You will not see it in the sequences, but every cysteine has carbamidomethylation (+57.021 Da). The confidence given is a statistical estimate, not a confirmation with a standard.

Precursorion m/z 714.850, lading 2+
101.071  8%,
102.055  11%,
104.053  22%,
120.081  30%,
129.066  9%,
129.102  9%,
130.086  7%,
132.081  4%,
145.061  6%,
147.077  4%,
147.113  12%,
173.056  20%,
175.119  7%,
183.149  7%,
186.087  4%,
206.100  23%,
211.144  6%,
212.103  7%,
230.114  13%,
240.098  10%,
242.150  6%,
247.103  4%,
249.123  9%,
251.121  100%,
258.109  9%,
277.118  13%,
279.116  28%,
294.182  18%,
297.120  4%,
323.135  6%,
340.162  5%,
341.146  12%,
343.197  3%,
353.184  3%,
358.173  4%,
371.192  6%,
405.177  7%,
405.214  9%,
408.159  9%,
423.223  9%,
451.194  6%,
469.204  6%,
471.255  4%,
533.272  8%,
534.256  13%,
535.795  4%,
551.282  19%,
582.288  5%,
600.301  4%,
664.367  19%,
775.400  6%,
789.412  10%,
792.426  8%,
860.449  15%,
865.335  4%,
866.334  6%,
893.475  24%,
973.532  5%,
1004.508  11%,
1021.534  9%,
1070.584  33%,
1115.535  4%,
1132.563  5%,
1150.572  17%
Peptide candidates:
#1 MFEQTQIQEFK: 99%
Modified residues: none
Elemental formula: C64H97N15O20S
Intensity explained: 70%
Cleavages seen: 9 of 10
Protein: Myosin regulatory light chain 2, ventricular/cardiac muscle isoform (MYL2, P10916)
Species: Homo sapiens
Neutral mass: 1427.685 Da
Fragment ions:
101.071  8% (Imm-Q),
102.055  11% (Imm-E),
104.053  22% (Imm-M),
120.081  30% (Imm-F),
129.066  9% (?),
129.102  9% (y1-H2O),
130.086  7% (y1-NH3),
132.081  4% (?),
145.061  6% (?),
147.077  4% (?),
147.113  12% (y1),
173.056  20% (?),
175.119  7% (?),
183.149  7% (?),
186.087  4% (?),
206.100  23% (?),
211.144  6% (?),
212.103  7% (int. QT-H2O),
230.114  13% (int. QT),
240.098  10% (int. EQ-H2O),
242.150  6% (int. QI),
247.103  4% (?),
249.123  9% (int. FE-CO),
251.121  100% (a2),
258.109  9% (int. EQ),
277.118  13% (int. FE),
279.116  28% (b2),
294.182  18% (y2),
297.120  4% (?),
323.135  6% (?),
340.162  5% (int. QTQ-H2O),
341.146  12% (?),
343.197  3% (int. TQI),
353.184  3% (int. IQE-H2O),
358.173  4% (int. QTQ),
371.192  6% (int. IQE),
405.177  7% (int. FEQ),
405.214  9% (y3-H2O),
408.159  9% (b3),
423.223  9% (y3),
451.194  6% (?),
469.204  6% (?),
471.255  4% (int. QTQI),
533.272  8% (y4-H2O),
534.256  13% (y4-NH3),
535.795  4% (?),
551.282  19% (y4),
582.288  5% (?),
600.301  4% (?),
664.367  19% (y5),
775.400  6% (y6-NH3),
789.412  10% (?),
792.426  8% (y6),
860.449  15% (?),
865.335  4% (?),
866.334  6% (?),
893.475  24% (y7),
973.532  5% (?),
1004.508  11% (y8-NH3),
1021.534  9% (y8),
1070.584  33% (?),
1115.535  4% (?),
1132.563  5% (y9-H2O),
1150.572  17% (y9)

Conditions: Organism(s): Homo sapiens. Sample details: clinical group: histologically normal; time: adult; material: heart; extract: basic reversed-phase peptide fractionation; method: basic reversed-phase fractionation, LTQ Orbitrap Velos; fraction: 07. Fragmentation: HCD.